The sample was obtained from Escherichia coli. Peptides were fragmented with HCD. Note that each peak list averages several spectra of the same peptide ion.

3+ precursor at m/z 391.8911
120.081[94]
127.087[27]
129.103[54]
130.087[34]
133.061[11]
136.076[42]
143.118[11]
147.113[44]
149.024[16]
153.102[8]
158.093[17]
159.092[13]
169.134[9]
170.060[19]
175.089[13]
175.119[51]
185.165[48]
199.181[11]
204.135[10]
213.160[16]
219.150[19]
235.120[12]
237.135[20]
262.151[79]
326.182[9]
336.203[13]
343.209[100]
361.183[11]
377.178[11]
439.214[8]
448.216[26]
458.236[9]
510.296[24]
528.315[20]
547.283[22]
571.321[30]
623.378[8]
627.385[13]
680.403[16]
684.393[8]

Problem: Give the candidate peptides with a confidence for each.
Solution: KGALSAVVADSR
Confidence: confident

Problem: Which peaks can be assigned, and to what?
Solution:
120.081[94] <b3-H2O 2+>
127.087[27] <?>
129.103[54] <?>
130.087[34] <?>
133.061[11] <?>
136.076[42] <?>
143.118[11] <?>
147.113[44] <?>
149.024[16] <?>
153.102[8] <?>
158.093[17] <y1-NH3>
159.092[13] <?>
169.134[9] <?>
170.060[19] <?>
175.089[13] <?>
175.119[51] <y1>
185.165[48] <?>
199.181[11] <?>
204.135[10] <?>
213.160[16] <?>
219.150[19] <?>
235.120[12] <?>
237.135[20] <?>
262.151[79] <y2>
326.182[9] <?>
336.203[13] <?>
343.209[100] <?>
361.183[11] <?>
377.178[11] <y3>
439.214[8] <?>
448.216[26] <y4>
458.236[9] <?>
510.296[24] <?>
528.315[20] <b6>
547.283[22] <y5>
571.321[30] <?>
623.378[8] <?>
627.385[13] <b7>
680.403[16] <?>
684.393[8] <?>

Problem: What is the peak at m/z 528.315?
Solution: The signal at m/z 528.315 corresponds to b6, namely the first 6 residues (KGALSA), charge 1+.

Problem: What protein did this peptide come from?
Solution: Large ribosomal subunit protein uL10 (rplJ, P0A7J3), residues 20 to 31.

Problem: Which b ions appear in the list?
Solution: b6 and b7.